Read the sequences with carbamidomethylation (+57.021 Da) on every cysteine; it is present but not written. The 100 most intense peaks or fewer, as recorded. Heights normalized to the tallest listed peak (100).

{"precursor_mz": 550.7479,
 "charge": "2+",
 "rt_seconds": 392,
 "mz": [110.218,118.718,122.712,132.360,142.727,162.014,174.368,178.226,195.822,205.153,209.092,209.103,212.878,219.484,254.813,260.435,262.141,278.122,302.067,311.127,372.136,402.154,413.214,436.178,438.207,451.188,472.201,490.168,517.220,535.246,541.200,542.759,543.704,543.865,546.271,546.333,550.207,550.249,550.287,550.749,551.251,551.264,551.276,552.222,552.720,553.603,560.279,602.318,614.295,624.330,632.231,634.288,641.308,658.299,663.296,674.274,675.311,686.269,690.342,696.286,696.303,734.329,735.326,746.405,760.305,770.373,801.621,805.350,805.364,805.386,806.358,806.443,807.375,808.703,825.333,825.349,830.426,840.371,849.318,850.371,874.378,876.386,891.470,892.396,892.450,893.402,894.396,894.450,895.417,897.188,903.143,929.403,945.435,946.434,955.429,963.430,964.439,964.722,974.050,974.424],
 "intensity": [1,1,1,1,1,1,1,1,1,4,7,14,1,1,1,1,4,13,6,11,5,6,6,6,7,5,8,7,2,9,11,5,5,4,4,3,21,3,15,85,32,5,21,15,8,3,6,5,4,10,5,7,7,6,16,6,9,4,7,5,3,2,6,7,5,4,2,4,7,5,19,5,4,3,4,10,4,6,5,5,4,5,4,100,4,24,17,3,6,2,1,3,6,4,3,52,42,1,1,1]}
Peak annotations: y5 663.296, y6 +A 734.329, y7 +A 805.364, y8 +S 892.396, y9 +A 963.430, b2 +HA 209.103, b5 +SAA 438.207, b7 +EE 696.286, b8 +E 825.333, y4-17 517.220, y8-18 874.378, y9-18 945.435, b3-18 278.122, precursor^2+ 550.749, precursor^2+ iso1 551.251, y8 iso1 893.402, y9-18 iso1 946.434, y9 iso1 964.439
Candidates, best first: {"HASAAEEETR": "99%"}
Precursor error: -7.4 ppm
Matched intensity: 49%
Backbone bonds with an ion: 7 of 9
From protein: cGMP-specific 3',5'-cyclic phosphodiesterase (PDE5A, O76074)
Taxon: Homo sapiens
Measured neutral mass: 1099.481 Da
Peptide ends: one end was not made by the enzyme
Residues the ladder does not order: T9-R10

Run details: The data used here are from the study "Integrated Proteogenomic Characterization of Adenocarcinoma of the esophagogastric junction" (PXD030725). Source organism: Homo sapiens. Recorded for this sample: material: esophagogastric junction tissue. Digestion protease: trypsin. Run on autoflex.